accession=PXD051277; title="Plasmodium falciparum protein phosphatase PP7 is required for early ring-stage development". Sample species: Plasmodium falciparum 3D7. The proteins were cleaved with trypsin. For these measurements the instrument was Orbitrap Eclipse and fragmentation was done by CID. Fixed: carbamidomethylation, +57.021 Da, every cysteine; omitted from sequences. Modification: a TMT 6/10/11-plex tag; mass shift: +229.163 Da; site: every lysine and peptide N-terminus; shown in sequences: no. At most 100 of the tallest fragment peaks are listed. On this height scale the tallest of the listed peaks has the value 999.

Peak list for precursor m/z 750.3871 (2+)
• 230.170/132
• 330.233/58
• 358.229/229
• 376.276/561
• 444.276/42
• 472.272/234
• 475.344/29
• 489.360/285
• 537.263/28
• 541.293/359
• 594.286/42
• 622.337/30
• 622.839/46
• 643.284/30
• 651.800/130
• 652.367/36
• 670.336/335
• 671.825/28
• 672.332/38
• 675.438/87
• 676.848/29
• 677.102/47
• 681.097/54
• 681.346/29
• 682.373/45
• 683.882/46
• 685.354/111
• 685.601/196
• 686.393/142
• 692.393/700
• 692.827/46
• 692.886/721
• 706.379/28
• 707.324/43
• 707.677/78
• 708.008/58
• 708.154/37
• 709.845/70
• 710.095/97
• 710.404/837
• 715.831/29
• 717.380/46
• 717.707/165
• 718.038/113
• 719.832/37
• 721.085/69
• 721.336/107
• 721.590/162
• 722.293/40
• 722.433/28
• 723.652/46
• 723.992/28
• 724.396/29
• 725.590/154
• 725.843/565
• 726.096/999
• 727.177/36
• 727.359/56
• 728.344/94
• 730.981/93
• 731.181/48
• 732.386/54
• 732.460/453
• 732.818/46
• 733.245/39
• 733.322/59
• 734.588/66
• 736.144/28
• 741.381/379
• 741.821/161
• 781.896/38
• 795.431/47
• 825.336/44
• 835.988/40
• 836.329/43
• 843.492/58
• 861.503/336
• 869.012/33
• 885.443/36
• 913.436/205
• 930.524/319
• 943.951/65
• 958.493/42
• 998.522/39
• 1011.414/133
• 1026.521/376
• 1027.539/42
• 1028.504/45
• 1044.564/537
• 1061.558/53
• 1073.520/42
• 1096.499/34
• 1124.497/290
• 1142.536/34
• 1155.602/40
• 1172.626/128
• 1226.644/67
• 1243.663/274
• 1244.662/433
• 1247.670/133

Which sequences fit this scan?
QNS[+79.9663]EGWIK 99%

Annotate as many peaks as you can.
whole tag at 230.170, a1+ at 330.233, b1+ at 358.229, y1+ at 376.276, a2+ at 444.276, b2+ at 472.272, y2+ at 489.360, b3-H3PO4+ at 541.293, b4-H3PO4+ at 670.336, y3+ at 675.438, b5-H3PO4+ at 727.359, y4+ at 732.460, parent-H2O++ at 741.381, b5+ at 825.336, y5-H2O+ at 843.492, y5+ at 861.503, b6-H3PO4+ at 913.436, y6-H3PO4+ at 930.524, b6+ at 1011.414, b7-H3PO4+ at 1026.521, y6+ at 1028.504, y7-H3PO4+ at 1044.564, a7+ at 1096.499, b7+ at 1124.497, y7+ at 1142.536